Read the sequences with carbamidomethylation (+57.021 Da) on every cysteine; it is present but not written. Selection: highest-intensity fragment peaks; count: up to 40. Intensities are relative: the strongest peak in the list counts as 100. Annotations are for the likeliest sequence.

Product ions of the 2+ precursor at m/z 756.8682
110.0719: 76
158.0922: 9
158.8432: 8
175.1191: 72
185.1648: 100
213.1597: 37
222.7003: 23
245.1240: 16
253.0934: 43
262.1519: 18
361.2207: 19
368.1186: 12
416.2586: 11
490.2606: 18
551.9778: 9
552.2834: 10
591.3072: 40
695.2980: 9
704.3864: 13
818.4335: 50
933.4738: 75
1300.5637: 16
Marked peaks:
m/z 175.1191: y1
m/z 262.1519: y2
m/z 361.2207: y3
m/z 490.2606: y4
m/z 591.3072: y5
m/z 704.3864: y6
m/z 818.4335: y7
m/z 933.4738: y8
m/z 1300.5637: y11
m/z 213.1597: b2
m/z 695.2980: b6
m/z 158.0922: y1-NH3
m/z 245.1240: y2-NH3
m/z 185.1648: a2
m/z 253.0934: internal-DH
m/z 368.1186: internal-DDH
m/z 110.0719: imm H
Sequences that fit: {"VLDDHDNLTEVSR": "99%"}
PTMs: none; Chemical formula: C62H101N19O25; Calculated monoisotopic mass: 1511.7216 Da; From protein: Biotin carboxylase (SMACR_09567, A0A8S8ZG96); Protein positions: 1571-1583; Organism: Sordaria macrospora; Measured neutral mass: 1511.722 Da

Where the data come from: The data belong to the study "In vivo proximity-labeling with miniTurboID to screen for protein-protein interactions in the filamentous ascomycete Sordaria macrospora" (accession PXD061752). Derived from Sordaria macrospora. Conditions of this sample: material: mycelium, biotin affinity-enriched proteins; medium: Biomalt maize medium. Proteolysis was carried out with trypsin. Acquisition was done on Q Exactive HF. Fragments with a clear isotope pattern were recalculated as singly charged ions.